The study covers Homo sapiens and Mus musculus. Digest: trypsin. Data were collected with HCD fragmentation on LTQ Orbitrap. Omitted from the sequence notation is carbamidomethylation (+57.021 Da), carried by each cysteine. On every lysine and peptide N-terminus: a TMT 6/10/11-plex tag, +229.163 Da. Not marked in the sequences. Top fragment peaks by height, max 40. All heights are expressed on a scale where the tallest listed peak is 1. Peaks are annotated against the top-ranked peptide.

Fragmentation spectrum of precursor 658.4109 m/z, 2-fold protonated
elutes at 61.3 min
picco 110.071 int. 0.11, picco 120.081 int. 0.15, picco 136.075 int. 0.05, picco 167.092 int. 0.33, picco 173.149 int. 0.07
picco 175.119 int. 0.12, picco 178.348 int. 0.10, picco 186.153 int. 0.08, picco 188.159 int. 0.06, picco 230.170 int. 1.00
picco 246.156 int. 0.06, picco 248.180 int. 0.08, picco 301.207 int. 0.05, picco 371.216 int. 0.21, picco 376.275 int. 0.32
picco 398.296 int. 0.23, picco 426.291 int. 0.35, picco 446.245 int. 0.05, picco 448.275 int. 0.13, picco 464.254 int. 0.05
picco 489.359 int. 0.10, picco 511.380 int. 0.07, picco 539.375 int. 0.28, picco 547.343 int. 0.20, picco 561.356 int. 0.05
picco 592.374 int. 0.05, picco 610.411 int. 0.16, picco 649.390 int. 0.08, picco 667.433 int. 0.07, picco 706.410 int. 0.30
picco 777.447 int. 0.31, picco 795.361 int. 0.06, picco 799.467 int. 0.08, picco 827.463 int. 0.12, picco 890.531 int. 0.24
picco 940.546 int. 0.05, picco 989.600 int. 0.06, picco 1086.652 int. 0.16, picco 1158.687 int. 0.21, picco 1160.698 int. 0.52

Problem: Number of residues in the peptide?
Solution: 8 residues in total.

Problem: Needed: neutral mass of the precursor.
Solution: It is 1314.807 Da, since (m/z − 1.00728) × 2 gives that value.

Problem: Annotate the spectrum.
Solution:
intact tag 230.17
y1 376.28
a2 398.30
b2 426.29
y2 489.36
a3 511.38
b3 539.38
b4 610.41
y3 649.39
b5 667.43
y4 706.41
y5 777.45
a6 799.47
b6 827.46
y6 890.53
b7 940.55
y7 989.60

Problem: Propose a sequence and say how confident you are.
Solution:
#1 PVLAGCLK (99%)